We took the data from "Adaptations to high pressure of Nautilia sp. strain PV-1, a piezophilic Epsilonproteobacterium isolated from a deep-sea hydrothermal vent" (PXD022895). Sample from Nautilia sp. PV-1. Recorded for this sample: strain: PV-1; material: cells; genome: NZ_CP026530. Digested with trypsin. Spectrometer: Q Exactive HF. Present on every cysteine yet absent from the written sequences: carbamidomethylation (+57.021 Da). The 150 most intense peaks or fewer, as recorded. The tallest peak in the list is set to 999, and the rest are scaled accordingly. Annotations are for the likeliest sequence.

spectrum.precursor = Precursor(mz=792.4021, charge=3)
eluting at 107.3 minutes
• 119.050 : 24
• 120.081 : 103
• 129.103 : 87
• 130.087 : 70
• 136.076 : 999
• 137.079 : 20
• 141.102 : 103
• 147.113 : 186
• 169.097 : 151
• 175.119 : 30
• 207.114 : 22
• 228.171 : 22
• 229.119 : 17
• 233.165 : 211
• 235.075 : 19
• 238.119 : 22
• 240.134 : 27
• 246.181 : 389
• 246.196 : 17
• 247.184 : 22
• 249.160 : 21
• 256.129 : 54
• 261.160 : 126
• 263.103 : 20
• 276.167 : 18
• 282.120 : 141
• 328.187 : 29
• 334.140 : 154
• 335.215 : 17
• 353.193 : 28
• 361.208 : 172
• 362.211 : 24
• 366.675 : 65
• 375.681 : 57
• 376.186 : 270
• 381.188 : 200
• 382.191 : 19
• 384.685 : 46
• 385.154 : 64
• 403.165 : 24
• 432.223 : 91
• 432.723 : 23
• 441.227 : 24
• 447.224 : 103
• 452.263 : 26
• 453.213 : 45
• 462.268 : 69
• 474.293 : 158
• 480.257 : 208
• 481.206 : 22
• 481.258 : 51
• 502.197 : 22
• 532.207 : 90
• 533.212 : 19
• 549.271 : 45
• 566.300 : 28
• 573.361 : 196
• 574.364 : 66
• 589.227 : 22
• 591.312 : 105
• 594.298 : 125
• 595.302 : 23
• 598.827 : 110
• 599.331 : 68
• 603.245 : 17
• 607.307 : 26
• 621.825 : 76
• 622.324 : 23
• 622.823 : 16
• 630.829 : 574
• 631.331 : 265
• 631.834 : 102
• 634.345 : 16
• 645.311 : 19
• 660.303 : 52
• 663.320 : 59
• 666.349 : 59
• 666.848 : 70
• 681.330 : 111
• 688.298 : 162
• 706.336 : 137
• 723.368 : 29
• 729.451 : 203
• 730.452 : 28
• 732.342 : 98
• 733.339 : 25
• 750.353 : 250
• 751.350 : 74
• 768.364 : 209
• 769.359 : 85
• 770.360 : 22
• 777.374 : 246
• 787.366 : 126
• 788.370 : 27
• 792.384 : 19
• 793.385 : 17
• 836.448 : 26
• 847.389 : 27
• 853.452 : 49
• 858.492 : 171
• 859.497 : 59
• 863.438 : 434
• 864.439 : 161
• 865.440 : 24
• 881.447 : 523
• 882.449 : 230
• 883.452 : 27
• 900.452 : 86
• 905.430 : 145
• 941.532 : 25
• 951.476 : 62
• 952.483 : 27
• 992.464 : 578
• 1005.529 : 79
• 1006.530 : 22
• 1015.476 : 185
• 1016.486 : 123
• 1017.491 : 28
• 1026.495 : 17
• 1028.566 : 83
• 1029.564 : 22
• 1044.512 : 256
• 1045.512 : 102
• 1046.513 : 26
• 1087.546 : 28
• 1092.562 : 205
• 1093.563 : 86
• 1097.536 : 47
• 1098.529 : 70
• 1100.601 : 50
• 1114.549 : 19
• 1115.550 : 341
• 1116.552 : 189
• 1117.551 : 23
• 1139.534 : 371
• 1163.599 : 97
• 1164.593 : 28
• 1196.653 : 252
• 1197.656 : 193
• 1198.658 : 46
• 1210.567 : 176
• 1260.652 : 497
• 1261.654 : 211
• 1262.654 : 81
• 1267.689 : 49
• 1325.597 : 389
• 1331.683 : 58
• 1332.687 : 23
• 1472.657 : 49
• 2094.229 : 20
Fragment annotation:
129.103 y1-H2O
130.087 y1-NH3
136.076 imm(Y)
137.079 imm(Y) M+1
141.102 int. AP-CO
147.113 y1
169.097 int. AP
228.171 y2-H2O
229.119 int. ID
235.075 int. SM[+15.9949]
238.119 int. PAS-H2O
240.134 int. APA
246.181 y2
247.184 y2 M+1
256.129 int. PAS
282.120 b3
328.187 int. VID
353.193 a4
361.208 y3
362.211 y3 M+1
375.681 b8-H2O++
381.188 b4
382.191 b4 M+1
384.685 b8++
403.165 int. PASM[+15.9949]
432.223 b9-H2O++
432.723 b9-H2O++ M+1
441.227 b9++
452.263 a5
474.293 y4
480.257 b5
481.258 b5 M+1
532.207 int. PASM[+15.9949]E
533.212 int. PASM[+15.9949]E M+1
549.271 b11-H2O++
566.300 a6
573.361 y5
574.364 y5 M+1
589.227 int. PASM[+15.9949]EG
594.298 b6
595.302 b6 M+1
598.827 y12-CH4SO++
599.331 y12-CH4SO++ M+1
621.825 y12-H2O++
622.324 y12-H2O++ M+1
622.823 y12-H2O++ M+2
630.829 y12++
631.331 y12++ M+1
631.834 y12++ M+2
634.345 y13-CH4SO++
663.320 b7-H2O
666.349 y13++
666.848 y13++ M+1
681.330 b7
729.451 y7
730.452 y7 M+1
750.353 b8-H2O
751.350 b8-H2O M+1
768.364 b8
853.452 a9
858.492 y8
859.497 y8 M+1
863.438 b9-H2O
864.439 b9-H2O M+1
865.440 b9-H2O M+2
881.447 b9
882.449 b9 M+1
883.452 b9 M+2
941.532 y9-CH4SO
1005.529 y9
1006.530 y9 M+1
1026.495 b10-H2O
1028.566 y10-CH4SO
1029.564 y10-CH4SO M+1
1044.512 b10
1045.512 b10 M+1
1046.513 b10 M+2
1092.562 y10
1093.563 y10 M+1
1097.536 b11-H2O
1098.529 b11-NH3
1115.550 b11
1116.552 b11 M+1
1117.551 b11 M+2
1163.599 y11
1164.593 y11 M+1
1196.653 y12-CH4SO
1197.656 y12-CH4SO M+1
1198.658 y12-CH4SO M+2
1260.652 y12
1261.654 y12 M+1
1262.654 y12 M+2
1267.689 y13-CH4SO
1331.683 y13
1332.687 y13 M+1
Peptide candidates:
1. SGHVVNSSLYAPASM[+15.9949]EGVVIDVK	0.99
Theoretical neutral mass: 2374.1839 Da | Precursor mass error: +0.3 ppm | Explained intensity: 69% | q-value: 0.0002 | Source protein: DNA-directed RNA polymerase subunit beta (rpoB, B9L7J6) | Precursor neutral mass: 2374.184 Da